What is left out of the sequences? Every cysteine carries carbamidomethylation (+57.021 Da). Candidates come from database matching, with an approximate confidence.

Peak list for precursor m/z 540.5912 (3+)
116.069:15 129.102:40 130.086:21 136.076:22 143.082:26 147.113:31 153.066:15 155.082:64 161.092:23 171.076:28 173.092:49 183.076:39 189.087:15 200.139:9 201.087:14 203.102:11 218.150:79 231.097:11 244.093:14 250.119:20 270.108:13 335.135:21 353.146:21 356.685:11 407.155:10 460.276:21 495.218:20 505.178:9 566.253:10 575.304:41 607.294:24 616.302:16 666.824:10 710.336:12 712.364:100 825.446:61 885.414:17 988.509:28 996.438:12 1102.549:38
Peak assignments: 147.113 (y1 +K) | 218.150 (y2 +A) | 460.276 (y4 +LE) | 575.304 (y5 +D) | 712.364 (y6 +H) | 356.685 (y6++) | 825.446 (y7 +L) | 988.509 (y8 +Y) | 1102.549 (y9 +N) | 616.302 (y10++ +E) | 666.824 (y11++ +T) | 710.336 (y12++ +S) | 201.087 (b2 +EA) | 129.102 (y1-H2O) | 130.086 (y1-NH3) | 200.139 (y2-H2O) | 607.294 (y10-H2O++) | 183.076 (b2-H2O) | 270.108 (b3-H2O) | 173.092 (a2) | 161.092 (internal ST-CO) | 171.076 (internal ST-H2O) | 189.087 (internal ST) | 203.102 (internal TE-CO) | 231.097 (internal TE) | 244.093 (internal EN) | 407.155 (internal ENY) | 495.218 (internal HDLE) | 136.076 (imm. Y)
Proposed sequence: EASTENYLHDLEAK (very high, 99%)
Modified residues: none | Mass error: +2.6 ppm | Matched intensity: 78% | Bonds covered: 11 of 13

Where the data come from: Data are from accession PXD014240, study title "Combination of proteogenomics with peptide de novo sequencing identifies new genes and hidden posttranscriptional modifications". The sample was sourced from Sordaria macrospora. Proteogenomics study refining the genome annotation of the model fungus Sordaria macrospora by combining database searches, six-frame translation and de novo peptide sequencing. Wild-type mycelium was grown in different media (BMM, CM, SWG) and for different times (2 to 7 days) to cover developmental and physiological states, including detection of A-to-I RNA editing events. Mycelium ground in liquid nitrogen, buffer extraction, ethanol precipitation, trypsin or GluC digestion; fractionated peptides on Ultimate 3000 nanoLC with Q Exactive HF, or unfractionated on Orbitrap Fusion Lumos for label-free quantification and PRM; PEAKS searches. Conditions of this sample: strain: R19027 (wild type); genotype: wild type; genome: PRJNA391581; material: mycelium; time: 7 days; medium: BMM liquid medium; method: trypsin digestion, pH 8. The protein sample was treated with trypsin for digestion.